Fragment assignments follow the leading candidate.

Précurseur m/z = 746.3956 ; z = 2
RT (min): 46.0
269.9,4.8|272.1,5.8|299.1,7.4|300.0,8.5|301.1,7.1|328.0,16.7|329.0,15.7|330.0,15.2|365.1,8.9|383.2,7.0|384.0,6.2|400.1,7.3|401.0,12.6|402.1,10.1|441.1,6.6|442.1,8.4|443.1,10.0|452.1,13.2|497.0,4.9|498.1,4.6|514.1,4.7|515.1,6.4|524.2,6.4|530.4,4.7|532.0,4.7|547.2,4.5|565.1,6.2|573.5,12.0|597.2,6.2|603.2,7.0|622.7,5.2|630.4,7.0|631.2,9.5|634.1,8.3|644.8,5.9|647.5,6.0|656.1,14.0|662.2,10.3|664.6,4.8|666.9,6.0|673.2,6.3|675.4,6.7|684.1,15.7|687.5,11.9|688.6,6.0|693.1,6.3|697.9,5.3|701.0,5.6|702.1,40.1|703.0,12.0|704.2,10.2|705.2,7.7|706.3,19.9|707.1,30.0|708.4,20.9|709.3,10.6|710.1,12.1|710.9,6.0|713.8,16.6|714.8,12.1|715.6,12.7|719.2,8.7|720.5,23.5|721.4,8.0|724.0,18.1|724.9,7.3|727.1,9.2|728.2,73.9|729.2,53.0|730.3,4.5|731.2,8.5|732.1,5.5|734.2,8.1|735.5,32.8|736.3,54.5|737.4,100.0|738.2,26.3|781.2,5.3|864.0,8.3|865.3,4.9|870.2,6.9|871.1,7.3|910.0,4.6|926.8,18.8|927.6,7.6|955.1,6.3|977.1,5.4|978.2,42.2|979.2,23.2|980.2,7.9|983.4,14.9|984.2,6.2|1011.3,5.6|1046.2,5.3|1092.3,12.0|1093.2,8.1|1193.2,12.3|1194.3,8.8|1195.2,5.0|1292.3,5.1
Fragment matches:
452.1	y4
978.2	y9
299.1	b3 +QAV
400.1	b4 +T
383.2	b4-NH3
737.4	prec-H2O^2+
979.2	y9 iso1
Leading candidate: QAVTNPTNTIFGTK
Assignment confidence: moderate
Alternative assignments: QAVTNPTNTLFGTK (very low)
I/L variants: identical fragment masses.
Neutral mass: 1490.777 Da

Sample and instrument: Proteins were cut into peptides with trypsin. Fragmentation type: CID. Fragment tolerance: 0.5 m/z.